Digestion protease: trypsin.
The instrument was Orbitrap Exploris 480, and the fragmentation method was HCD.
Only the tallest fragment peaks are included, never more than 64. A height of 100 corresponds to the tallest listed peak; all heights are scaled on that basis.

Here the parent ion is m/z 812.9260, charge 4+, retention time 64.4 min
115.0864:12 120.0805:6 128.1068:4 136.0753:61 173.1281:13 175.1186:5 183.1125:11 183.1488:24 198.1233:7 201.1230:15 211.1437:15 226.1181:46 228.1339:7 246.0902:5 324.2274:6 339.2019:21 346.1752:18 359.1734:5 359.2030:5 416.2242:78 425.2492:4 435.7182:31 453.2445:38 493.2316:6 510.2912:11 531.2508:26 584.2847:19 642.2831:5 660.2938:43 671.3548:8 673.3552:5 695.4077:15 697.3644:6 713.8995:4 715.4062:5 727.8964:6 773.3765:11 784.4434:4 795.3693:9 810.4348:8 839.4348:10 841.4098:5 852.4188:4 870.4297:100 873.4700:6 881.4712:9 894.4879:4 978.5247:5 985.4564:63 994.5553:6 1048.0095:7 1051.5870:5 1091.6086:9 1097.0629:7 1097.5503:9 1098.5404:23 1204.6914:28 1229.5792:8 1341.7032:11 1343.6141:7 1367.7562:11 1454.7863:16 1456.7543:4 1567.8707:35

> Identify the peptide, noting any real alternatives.
VTYPIIADPNKEIIPQLNMIDPIEN(+0.98)GPSR
Posterior probability: 99%

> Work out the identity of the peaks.
mz,ion
870.4297,y8
416.2242,y4
985.4564,y9
136.0753,imm(Y)
226.1181,internal PQ
660.2938,y6
453.2445,internal PQLN
1567.8707,b14
435.7182,y8++
531.2508,y5
183.1488,internal PI-CO
1098.5404,y10
339.2019,internal IPQ
584.2847,internal PQLNM
346.1752,b3-H2O
1454.7863,b13
695.4077,internal PNKEII
211.1437,internal PI
201.1230,b2
173.1281,a2
1341.7032,b12
183.1125,b2-H2O
510.2912,internal PIIAD
773.3765,y7
1229.5792,y11
671.3548,b12++
228.1339,internal LN
1343.6141,y12
198.1233,internal PQ-CO
727.8964,b13++
697.3644,internal PQLNMI
493.2316,y9++
324.2274,internal PII
873.4700,b8
175.1186,y1
642.2831,y6-H2O
246.0902,internal NM
359.2030,y3
841.4098,y15++
359.1734,internal LNM
784.4434,b14++
852.4188,y8-H2O

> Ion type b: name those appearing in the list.
b2, b8, b12, b13 and b14.

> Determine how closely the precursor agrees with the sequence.
-1.5 ppm, based on a calculated m/z of 812.9272.

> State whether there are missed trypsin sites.
1 missed: after K11.

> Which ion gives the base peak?
The identity of the m/z 870.4297 peak is y8: the last 8 residues (PIENGPSR), charge 1+.